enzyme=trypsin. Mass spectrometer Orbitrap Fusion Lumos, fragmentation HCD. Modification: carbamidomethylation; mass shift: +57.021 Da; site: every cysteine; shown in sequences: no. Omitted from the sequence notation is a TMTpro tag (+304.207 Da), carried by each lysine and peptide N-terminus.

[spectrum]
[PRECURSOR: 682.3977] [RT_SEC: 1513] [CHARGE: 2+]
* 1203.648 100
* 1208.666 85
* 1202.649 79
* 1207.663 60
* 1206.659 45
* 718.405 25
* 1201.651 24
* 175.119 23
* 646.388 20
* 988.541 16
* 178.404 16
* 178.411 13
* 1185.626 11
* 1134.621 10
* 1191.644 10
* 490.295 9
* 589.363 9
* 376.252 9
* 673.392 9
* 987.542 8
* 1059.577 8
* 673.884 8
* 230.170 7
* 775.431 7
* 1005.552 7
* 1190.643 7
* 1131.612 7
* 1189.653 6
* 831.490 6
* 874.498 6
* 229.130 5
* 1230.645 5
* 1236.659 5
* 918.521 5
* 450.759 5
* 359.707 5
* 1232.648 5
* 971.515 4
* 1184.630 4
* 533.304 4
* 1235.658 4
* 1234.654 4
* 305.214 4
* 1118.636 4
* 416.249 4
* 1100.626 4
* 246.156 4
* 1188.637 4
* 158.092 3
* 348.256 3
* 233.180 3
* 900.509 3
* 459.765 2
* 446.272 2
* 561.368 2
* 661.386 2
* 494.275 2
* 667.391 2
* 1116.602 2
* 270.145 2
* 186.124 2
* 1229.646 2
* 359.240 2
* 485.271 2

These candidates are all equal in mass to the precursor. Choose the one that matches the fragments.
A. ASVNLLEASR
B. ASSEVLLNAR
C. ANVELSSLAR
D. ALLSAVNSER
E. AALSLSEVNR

Final answer: C, ANVELSSLAR. b and y ions matched in the spectrum: 4 for A, 6 for B, 17 for C, 4 for D and 4 for E.

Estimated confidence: 99%
Peak labels: 718.41 (b4) | 175.12 (y1) | 646.39 (y6) | 988.54 (y9) | 490.30 (b2) | 589.36 (b3) | 376.25 (b1) | 673.39 (p-H2O^2+) | 987.54 (b7-H2O) | 673.88 (p-NH3^2+) | 775.43 (y7) | 1005.55 (b7) | 831.49 (b5) | 874.50 (y8) | 229.13 (y2-NH3) | 918.52 (b6) | 971.52 (y9-NH3) | 533.30 (y5) | 305.21 (whole tag) | 1118.64 (b8) | 1100.63 (b8-H2O) | 246.16 (y2) | 158.09 (y1-NH3) | 348.26 (a1) | 900.51 (b6-H2O) | 446.27 (y4) | 561.37 (a3) | 359.24 (y3)